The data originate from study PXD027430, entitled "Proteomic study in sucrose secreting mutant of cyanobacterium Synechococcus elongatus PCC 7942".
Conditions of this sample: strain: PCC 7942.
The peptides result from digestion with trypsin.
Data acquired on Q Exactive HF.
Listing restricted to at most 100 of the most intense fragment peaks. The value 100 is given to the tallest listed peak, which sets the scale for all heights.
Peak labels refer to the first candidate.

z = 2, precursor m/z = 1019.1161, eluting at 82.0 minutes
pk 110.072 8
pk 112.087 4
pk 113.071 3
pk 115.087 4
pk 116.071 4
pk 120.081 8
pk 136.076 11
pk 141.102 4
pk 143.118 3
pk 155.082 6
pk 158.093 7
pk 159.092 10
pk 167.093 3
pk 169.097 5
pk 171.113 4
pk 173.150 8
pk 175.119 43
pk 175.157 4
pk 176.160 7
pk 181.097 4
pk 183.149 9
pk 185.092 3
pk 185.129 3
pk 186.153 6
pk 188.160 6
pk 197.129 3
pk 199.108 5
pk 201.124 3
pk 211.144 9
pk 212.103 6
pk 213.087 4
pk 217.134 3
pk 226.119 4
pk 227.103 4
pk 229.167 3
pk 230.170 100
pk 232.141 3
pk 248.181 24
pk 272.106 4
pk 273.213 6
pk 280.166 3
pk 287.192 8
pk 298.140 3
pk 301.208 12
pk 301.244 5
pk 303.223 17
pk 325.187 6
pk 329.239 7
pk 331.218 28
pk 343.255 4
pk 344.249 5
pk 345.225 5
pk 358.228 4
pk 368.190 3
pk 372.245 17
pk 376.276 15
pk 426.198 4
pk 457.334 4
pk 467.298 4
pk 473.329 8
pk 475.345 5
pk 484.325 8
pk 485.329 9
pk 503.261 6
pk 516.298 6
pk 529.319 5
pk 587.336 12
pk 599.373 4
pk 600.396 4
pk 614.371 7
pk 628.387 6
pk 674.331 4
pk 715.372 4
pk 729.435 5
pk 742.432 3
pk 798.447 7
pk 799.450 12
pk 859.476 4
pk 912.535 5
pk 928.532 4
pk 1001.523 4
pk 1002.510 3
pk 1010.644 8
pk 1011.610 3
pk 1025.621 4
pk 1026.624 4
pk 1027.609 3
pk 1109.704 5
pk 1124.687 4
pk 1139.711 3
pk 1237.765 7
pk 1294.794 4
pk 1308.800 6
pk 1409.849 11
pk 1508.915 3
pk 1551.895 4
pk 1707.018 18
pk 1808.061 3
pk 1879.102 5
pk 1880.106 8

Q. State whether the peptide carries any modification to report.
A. Yes. What should be reported: a TMT 6/10/11-plex tag on the N-terminus.

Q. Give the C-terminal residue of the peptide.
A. Arginine (R).

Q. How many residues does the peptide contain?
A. Length: 18 residues.

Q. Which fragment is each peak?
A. 112.087 immonium R-NH3; 158.093 y1-NH3; 175.119 y1; 230.170 intact tag; 303.223 a1; 331.218 b1; 467.298 y4-NH3; 484.325 y4; 529.319 b3; 600.396 a4; 628.387 b4; 729.435 b5; 928.532 b7; 1010.644 y10; 1109.704 y11; 1237.765 y12; 1308.800 y13; 1409.849 y14; 1508.915 y15; 1707.018 y17

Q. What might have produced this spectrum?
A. [TMT6plex]-TPTVTAQVSAIAALPLVR, almost certain
Probably mixed in: [TMT6plex]-AAIEQGLLLVPAGAEVVR (2+, m/z 1018.11): 372.245 b2; 485.329 b3; 614.371 b4; 742.432 b5; 798.447 y8; 799.450 b6; 912.535 b7; 1025.621 b8